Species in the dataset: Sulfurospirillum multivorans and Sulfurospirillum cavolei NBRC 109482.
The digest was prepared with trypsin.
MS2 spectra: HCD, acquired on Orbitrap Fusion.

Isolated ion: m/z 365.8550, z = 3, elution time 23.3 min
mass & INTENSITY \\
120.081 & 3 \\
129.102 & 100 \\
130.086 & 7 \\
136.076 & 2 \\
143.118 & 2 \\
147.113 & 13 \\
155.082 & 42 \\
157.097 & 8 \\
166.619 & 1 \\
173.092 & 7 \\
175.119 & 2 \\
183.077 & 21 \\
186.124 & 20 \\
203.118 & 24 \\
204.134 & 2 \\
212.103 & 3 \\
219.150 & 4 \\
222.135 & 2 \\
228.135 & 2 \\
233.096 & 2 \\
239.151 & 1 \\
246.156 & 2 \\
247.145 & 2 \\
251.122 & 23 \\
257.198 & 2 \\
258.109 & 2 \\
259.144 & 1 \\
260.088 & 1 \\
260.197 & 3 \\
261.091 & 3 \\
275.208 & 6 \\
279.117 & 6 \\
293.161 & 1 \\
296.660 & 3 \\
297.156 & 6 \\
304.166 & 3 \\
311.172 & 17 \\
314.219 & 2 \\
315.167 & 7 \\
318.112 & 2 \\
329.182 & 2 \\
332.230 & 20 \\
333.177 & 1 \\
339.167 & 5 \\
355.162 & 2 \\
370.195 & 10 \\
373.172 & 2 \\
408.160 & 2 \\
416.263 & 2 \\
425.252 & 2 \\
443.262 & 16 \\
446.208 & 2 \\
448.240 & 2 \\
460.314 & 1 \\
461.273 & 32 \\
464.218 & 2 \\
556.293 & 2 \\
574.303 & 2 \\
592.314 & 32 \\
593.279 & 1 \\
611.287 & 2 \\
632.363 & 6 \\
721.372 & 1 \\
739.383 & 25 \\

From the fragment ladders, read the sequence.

The precursor sits at m/z 365.8550 with charge 3+, so the neutral mass is 1094.543 Da.

Here is the y series, read from the C-terminus and starting from water plus a proton (19.018):
y1 147.113: +128.095 = K
y2 275.208: +128.095 = K
y3 332.230: +57.022 = G
y4 461.273: +129.043 = E
y5 592.314: +131.041 = M
y6 739.383: +147.069 = F
Subtract the last y ion from the whole peptide (MH+): 356.17 = a gap (residues unknown)

Partial sequence: <356.17>FMEGKK.

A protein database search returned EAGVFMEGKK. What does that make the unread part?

The gap of 356.17 is EAGV, calculated 356.170.
The whole peptide comes to 1094.543 Da, against 1094.543 measured.

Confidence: 99%
Assignments:
120.081	immonium F
129.102	y1-18
130.086	y1-17
147.113	y1
166.619	y3^2+
173.092	a2
183.077	b2-18
222.135	y4-18^2+
228.135	int(AGV)
257.198	y2-18
258.109	b3
275.208	y2
296.660	y5^2+
297.156	int(EGK-18)
304.166	int(GVF)
314.219	y3-18
315.167	int(EGK)
318.112	int(MEG)
332.230	y3
339.167	b4-18
370.195	y6^2+
408.160	int(FME)
443.262	y4-18
446.208	int(MEGK)
448.240	y8^2+
461.273	y4
574.303	y5-18
592.314	y5
721.372	y6-18
739.383	y6